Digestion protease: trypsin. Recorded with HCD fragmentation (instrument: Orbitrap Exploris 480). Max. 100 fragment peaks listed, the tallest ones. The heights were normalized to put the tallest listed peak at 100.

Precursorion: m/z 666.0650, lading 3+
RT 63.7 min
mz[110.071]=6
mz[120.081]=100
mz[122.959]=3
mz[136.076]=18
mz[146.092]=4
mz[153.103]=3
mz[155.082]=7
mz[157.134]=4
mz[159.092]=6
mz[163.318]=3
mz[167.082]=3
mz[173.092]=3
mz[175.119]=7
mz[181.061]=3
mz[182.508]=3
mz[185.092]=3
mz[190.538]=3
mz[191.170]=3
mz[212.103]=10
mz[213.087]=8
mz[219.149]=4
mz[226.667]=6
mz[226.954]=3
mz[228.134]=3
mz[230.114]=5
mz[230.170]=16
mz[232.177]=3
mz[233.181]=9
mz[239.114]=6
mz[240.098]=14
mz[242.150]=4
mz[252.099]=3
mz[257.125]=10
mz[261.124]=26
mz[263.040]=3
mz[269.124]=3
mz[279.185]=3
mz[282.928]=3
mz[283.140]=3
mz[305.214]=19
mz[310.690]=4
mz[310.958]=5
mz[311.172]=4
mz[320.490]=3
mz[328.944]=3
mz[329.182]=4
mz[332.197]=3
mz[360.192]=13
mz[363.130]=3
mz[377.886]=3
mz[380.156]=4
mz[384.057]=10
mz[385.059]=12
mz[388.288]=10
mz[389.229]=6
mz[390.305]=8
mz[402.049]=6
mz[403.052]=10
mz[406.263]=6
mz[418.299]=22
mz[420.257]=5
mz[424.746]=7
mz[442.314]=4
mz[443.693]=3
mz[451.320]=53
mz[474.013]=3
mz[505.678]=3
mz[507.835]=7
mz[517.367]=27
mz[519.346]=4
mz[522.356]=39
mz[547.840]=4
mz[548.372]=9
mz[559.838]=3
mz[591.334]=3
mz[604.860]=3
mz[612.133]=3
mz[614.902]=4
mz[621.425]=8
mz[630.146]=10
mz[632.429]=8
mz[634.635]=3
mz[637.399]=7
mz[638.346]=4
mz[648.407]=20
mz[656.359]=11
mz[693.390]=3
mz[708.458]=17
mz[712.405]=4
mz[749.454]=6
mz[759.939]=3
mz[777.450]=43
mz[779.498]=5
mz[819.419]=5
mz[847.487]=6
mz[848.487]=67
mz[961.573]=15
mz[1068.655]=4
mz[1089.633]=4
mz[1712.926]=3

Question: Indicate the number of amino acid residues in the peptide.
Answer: Residue count: 13.

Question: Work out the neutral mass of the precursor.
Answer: From (m/z − 1.00728) × 3 we get 1995.173 Da.

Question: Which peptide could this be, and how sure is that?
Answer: (+304.21)-IVMEAIQQASVAK(+304.21)
Probability correct: 99%
Other possibilities: n/a

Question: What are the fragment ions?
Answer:
451.32  y1+
522.36  y2+
621.43  y3+
708.46  y4+
779.50  y5+
418.30  b1+
517.37  b2+
648.41  b3+
777.45  b4+
848.49  b5+
961.57  b6+
1089.63  b7+
390.31  a1+
749.45  a4+
329.18  ASVA internal
305.21  intact tag

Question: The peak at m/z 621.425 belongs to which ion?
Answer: The annotation at m/z 621.425 is y3+, which stands for the last 3 residues (VAK), charge 1+.

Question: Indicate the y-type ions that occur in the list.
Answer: y1, y2, y3, y4 and y5.

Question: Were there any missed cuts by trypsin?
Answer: None were missed.

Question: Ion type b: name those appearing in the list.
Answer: b1, b2, b3, b4, b5, b6 and b7.